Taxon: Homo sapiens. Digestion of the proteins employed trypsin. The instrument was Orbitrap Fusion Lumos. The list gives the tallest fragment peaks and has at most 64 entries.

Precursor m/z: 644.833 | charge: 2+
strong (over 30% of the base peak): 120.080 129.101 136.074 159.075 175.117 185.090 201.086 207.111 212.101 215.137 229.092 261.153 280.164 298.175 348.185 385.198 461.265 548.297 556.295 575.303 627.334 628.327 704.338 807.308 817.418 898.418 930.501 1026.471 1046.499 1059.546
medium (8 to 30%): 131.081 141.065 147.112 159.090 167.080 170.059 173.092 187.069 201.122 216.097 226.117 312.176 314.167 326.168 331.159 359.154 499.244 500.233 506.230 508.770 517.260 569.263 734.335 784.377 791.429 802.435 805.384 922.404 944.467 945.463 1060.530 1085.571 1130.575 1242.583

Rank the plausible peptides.
ASAELIEEEVAK (99%)

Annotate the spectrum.
817.418 y7, 129.101 y1-H2O, 704.338 y6, 930.501 y8, 159.075 b2, 212.101 b3-H2O, 575.303 y5, 1059.546 y9, 147.112 y1, 1130.575 y10, 201.122 y2-NH3, 359.154 b4, 131.081 a2, 331.159 a4, 141.065 b2-H2O, 314.167 int. AEL